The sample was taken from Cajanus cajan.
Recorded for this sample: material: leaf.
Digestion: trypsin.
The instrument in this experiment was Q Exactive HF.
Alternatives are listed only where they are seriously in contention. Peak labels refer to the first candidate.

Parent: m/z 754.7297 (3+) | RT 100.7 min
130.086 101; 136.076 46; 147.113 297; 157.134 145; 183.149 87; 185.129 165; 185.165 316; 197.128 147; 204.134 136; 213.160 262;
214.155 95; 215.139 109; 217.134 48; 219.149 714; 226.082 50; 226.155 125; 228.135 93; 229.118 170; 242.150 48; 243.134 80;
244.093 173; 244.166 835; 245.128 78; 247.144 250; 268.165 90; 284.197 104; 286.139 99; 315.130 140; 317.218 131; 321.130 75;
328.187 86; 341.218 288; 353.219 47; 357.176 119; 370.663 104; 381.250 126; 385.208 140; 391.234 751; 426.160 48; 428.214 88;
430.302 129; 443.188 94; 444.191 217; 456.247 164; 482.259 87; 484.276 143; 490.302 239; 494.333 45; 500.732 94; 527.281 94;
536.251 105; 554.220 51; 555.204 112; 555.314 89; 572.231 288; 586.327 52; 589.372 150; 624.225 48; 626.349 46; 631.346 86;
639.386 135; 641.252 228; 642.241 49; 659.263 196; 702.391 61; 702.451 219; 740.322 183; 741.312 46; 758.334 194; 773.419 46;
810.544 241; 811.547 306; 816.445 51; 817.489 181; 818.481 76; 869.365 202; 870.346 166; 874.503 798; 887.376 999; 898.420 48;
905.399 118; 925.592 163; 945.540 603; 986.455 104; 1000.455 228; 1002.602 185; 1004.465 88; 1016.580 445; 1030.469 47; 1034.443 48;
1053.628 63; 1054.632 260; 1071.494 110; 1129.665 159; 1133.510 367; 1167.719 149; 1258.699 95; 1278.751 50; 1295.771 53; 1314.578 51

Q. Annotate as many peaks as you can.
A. 147.11 y1 +K, 244.17 y2 +P, 391.23 y3 +F, 490.30 y4 +V, 589.37 y5 +V, 702.45 y6 +L, 817.49 y7 +D, 874.50 y8 +G, 945.54 y9 +A, 1016.58 y10 +A, 1129.67 y11 +I, 1258.70 y12 +E, 247.14 b2 +VF, 905.40 b9, 1004.47 b10 +V, 1133.51 b11 +E, 130.09 y1-17, 226.16 y2-18, 986.46 b10-18, 219.15 a2, 157.13 IA-28 internal, 185.13 IA internal, 185.17 LV-28 internal, 213.16 LV internal, 215.14 EI-28 internal, 217.13 FP-28 internal, 226.08 NE-18 internal, 229.12 VE internal, 243.13 EI internal, 244.09 NE internal, 245.13 FP internal, 286.14 GDL internal, 315.13 AAGD internal, 328.19 DLV internal, 357.18 AGDL internal, 385.21 EIAA internal, 443.19 PSGSN internal, 572.23 PSGSNE internal

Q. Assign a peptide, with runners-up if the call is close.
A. VFPSGSNESVEIAAGDLVVFPK - very high

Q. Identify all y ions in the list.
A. y1, y2, y3, y4, y5, y6, y7, y8, y9, y10, y11 and y12.

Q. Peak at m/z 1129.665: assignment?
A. The peak at m/z 1129.665 comes from y11, that is, the last 11 residues (IAAGDLVVFPK), charge 1+.

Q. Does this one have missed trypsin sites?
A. No site was missed.

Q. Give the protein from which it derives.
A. (S)-ureidoglycine aminohydrolase cupin domain-containing protein (KK1_007289, A0A151U5K9), residues 94 to 115.